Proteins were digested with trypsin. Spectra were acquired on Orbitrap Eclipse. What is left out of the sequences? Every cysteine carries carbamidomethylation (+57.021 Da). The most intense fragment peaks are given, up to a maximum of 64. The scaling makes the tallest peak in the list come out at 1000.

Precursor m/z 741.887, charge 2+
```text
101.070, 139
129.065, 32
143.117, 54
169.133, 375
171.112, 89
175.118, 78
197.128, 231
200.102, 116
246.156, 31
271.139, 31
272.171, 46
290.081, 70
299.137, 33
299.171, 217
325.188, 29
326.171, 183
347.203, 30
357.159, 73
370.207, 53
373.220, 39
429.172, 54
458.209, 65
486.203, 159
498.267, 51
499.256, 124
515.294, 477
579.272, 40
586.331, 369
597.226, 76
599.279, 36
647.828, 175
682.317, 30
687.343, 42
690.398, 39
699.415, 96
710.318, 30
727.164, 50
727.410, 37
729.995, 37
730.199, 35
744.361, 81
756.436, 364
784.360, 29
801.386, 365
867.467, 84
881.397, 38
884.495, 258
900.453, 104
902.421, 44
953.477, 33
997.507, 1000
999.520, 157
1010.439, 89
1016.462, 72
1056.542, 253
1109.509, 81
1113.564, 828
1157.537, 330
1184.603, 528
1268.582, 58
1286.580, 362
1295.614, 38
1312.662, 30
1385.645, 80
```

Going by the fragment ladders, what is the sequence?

Precursor record: m/z 741.887 | charge 2+ | neutral mass 1481.759 Da.

For the y series, read from the C-terminus and start from water plus a proton (19.018):
y1 175.118: +156.100 = R
y2 246.156: +71.038 = A
y3 347.203: +101.047 = T
y5 515.294: +168.091 = a gap that could be A + P
y6 586.331: +71.037 = A
y7 699.415: +113.084 = L/I
y8 756.436: +57.021 = G
y9 884.495: +128.059 = Q
y10 999.520: +115.025 = D
y11 1056.542: +57.022 = G
y12 1113.564: +57.022 = G
y13 1184.603: +71.039 = A
y14 1312.662: +128.059 = Q
From the final y ion to the whole peptide (MH+): 170.10 = a gap that could be A + V, or G + L/I

b ions: N-terminus first, starting mass one proton (1.007):
b2 171.112: +170.105 = a gap that could be A + V, or G + L/I
b3 299.171: +128.059 = Q
b4 370.207: +71.036 = A
b? 599.279: +229.072 = a gap that could be D + N
b? 784.360: +185.081 = a gap that could be A + N, or G + Q

These steps get as far as <170.105>QAGGDQGLA<168.091>TAR, leaving the gaps open. Any L could be I.

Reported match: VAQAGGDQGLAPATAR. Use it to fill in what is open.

170.105: VA, 170.106 by calculation
168.091: PA, 168.090 by calculation
Total: 1481.759 Da calculated, 1481.759 Da from the precursor.

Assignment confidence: almost certain, 99%
Fragment ions:
101.070 immonium Q
129.065 internal AG
143.117 a_2
171.112 b_2
175.118 y_1
200.102 internal AQ
246.156 y_2
271.139 internal AQA
299.171 b_3
347.203 y_3
370.207 b_4
498.267 y_5-17
515.294 y_5
586.331 y_6
599.279 b_7
647.828 y_14-18^2
699.415 y_7
756.436 y_8
784.360 b_9
867.467 y_9-17
884.495 y_9
999.520 y_10
1056.542 y_11
1113.564 y_12
1184.603 y_13
1312.662 y_14
Likely also present: PVECPVGGGQETPR/2 at m/z 741.85, with b_2 197.128, y_2 272.171, b_3 326.171, y_3 373.220, b_4 486.203, y_6 687.343, y_7 744.361, y_8 801.386, y_9 900.453, y_10 997.507, y_11 1157.537, y_12 1286.580, y_13 1385.645